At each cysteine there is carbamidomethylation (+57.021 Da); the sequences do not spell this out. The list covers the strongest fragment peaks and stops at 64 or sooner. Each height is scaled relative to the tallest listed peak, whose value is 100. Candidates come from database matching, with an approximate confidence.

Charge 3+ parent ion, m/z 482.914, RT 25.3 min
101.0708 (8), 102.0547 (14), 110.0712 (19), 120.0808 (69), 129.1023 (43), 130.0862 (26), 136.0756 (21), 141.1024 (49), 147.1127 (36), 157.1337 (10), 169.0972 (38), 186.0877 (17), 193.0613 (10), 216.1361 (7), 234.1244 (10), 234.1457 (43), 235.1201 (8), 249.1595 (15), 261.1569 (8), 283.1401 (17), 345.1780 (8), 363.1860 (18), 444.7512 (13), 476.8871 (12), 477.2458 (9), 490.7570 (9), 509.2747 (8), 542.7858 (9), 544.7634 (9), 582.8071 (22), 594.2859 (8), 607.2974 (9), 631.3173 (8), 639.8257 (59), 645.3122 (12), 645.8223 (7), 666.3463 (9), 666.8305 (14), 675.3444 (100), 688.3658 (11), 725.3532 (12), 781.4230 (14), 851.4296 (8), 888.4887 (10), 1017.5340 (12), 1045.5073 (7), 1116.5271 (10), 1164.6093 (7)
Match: PANFEQRLQESK
Assignment confidence: 99%
Explained intensity: 76%; Backbone bonds with an ion: 8 of 11; Protein: Dystrophin (DMD, P11532); Location: 1464-1475; Species: Homo sapiens; Neutral mass: 1445.720 Da
Peak identities: {"Q immonium": 101.0708, "E immonium": 102.0547, "F immonium": 120.0808, "y1-H2O": 129.1023, "y1-NH3": 130.0862, "a2": 141.1024, "y1": 147.1127, "b2": 169.0972, "int. AN": 186.0877, "y2-H2O": 216.1361, "y2": 234.1457, "b3": 283.1401, "y3-H2O": 345.1780, "y3": 363.1860, "y7^2+": 444.7512, "parent-NH3^3+": 477.2458, "y8^2+": 509.2747, "b9^2+": 542.7858, "y9^2+": 582.8071, "b10^2+": 607.2974, "y10-NH3^2+": 631.3173, "y10^2+": 639.8257, "y11-H2O^2+": 666.3463, "y11-NH3^2+": 666.8305, "y11^2+": 675.3444, "y7": 888.4887, "y8": 1017.5340, "y9": 1164.6093}

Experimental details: Sample: Homo sapiens. Cleaved with trypsin. Precursor fragmentation: HCD.